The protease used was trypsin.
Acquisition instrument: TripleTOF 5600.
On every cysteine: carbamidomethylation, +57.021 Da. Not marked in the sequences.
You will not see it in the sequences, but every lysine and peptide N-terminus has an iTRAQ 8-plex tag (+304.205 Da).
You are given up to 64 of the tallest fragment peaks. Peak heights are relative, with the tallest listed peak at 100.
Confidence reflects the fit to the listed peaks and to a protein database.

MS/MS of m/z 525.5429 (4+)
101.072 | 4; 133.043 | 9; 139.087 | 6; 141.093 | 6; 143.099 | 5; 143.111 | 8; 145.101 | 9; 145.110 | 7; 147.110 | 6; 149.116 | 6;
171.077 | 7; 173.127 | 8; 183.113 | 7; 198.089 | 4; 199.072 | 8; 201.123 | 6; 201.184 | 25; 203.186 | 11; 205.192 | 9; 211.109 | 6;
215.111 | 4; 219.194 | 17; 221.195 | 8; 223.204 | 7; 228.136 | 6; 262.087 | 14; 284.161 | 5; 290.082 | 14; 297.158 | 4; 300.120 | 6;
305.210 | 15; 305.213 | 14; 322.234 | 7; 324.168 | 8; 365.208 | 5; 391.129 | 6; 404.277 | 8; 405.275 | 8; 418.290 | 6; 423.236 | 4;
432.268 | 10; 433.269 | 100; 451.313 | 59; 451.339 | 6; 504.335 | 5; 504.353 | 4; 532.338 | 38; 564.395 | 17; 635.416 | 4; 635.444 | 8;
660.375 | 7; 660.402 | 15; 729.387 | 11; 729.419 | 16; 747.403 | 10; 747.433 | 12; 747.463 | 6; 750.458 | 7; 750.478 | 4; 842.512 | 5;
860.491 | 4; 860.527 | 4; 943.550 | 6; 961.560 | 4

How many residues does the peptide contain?
Number of residues: 13.

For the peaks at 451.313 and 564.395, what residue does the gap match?
The gap equals 113.082 and corresponds to leucine or isoleucine (L/I), which has a residue mass of 113.084.

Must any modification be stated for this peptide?
Modifications to report: none.

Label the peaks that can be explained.
433.269 b1, 451.313 y1, 532.338 b2, 564.395 y2, 729.419 b4-H2O, 660.402 b3, 305.213 intact tag, 262.087 int TC, 290.082 int CE, 747.433 b4, 133.043 immonium C(cam), 405.275 a1, 173.127 int SL-CO, 635.444 y3, 750.458 y4, 183.113 int SL-H2O, 391.129 int TCE, 201.123 int SL, 943.550 b6-H2O, 228.136 int VQ, 842.512 b5-H2O, 504.353 a2, 961.560 b6, 860.527 b5

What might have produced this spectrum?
{"QVQSLTCEVDALK": "almost certain"}

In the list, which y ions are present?
y1, y2, y3 and y4.

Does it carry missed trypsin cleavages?
Zero.

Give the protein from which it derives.
Vimentin (VIM, A0ABI7YXG4), residues 322 to 334.

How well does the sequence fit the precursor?
Against the calculated m/z of 525.5461, the error is -6.1 ppm.